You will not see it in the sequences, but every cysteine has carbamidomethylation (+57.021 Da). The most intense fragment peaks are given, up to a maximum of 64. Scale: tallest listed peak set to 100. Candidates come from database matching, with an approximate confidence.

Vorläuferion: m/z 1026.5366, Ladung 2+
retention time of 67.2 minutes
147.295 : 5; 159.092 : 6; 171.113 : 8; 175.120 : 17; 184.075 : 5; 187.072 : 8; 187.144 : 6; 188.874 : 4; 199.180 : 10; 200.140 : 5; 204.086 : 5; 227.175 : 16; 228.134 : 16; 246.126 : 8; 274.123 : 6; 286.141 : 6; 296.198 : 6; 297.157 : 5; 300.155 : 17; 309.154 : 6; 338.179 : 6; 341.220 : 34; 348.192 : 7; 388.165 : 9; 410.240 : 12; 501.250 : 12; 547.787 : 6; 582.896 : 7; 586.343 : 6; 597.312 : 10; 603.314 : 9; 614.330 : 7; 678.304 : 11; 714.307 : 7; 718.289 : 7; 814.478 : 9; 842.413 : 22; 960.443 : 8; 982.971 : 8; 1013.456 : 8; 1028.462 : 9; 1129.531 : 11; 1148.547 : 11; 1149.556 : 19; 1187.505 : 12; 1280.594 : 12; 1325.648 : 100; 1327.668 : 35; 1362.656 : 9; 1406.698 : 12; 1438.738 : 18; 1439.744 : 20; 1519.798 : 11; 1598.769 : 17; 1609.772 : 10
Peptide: ILNLCLPVTADYNQVYR (99%)
Elemental formula: C92H146N24O27S | Theoretical neutral mass: 2051.0510 Da | Error: +3.7 ppm | Explained intensity: 53% | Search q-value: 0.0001 | Measured neutral mass: 2051.059 Da | Order not fixed by the main ion series: P7-V8, A10-D11, Y12-V15
Matched peaks: {"y1+": 175.120, "y2+": 338.179, "y6+": 842.413, "y8+": 1028.462, "y9+": 1129.531, "y11+": 1325.648, "y12+": 1438.738, "y13+": 1598.769, "b2+": 227.175, "b3+": 341.220, "b5+": 614.330, "b5-NH3+": 597.312, "a2+": 199.180, "internal AD": 187.072, "internal LN-CO": 200.140, "internal LN": 228.134, "internal LC-CO": 246.126, "internal LC": 274.123, "internal NLC": 388.165, "internal LNLC": 501.250, "y12+ isotope": 1439.744}

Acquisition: Proteins were proteolysed with trypsin. How were the ions fragmented? By HCD.